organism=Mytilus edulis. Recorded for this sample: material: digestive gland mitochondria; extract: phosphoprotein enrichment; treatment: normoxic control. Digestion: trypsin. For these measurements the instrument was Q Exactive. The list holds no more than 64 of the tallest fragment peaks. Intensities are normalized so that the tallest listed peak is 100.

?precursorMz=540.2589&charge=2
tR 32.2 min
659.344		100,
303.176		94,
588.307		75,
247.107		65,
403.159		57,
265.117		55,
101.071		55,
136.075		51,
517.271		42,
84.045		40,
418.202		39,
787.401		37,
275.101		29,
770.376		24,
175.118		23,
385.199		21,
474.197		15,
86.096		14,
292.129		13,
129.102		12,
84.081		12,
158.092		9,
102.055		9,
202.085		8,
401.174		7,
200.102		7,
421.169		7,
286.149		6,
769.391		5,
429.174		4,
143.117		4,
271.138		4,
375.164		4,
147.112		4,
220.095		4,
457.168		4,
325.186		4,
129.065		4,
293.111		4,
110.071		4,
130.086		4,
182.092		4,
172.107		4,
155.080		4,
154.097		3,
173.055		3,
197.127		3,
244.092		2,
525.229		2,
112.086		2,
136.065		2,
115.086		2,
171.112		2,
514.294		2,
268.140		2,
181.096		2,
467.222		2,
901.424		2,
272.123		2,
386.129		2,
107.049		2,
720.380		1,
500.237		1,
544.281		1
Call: EYQAAVDGAR
Match confidence: secure, 99%
Molecular formula: C45H70N14O17; Error: -1.0 ppm; Matched intensity: 83%; Backbone bonds with an ion: 7 of 9; Source protein: Clathrin heavy chain (MEDL_5852, A0A8S3Q3R5); Protein positions: 1267-1276; Protein's organism: Mytilus edulis
Marked peaks: immonium E-H2O = 84.045; immonium Q = 101.071; a1 = 102.055; immonium R-NH3 = 112.086; int(GA) = 129.065; immonium Y = 136.075; int(AV-CO) = 143.117; y1-NH3 = 158.092; int(AV) = 171.112; int(QA-CO) = 172.107; int(DG) = 173.055; y1 = 175.118; int(QA) = 200.102; int(DGA) = 244.092; a2 = 265.117; int(QAA) = 271.138; int(VDG) = 272.123; b2-H2O = 275.101; y3-NH3 = 286.149; int(YQ) = 292.129; b2 = 293.111; y3 = 303.176; y8-H2O 2+ = 385.199; y4-NH3 = 401.174; b3-H2O = 403.159; y4 = 418.202; b3 = 421.169; y9-NH3 2+ = 467.222; b4-H2O = 474.197; y5 = 517.271; y6 = 588.307; y7 = 659.344; y8-H2O = 769.391; y8-NH3 = 770.376; y8 = 787.401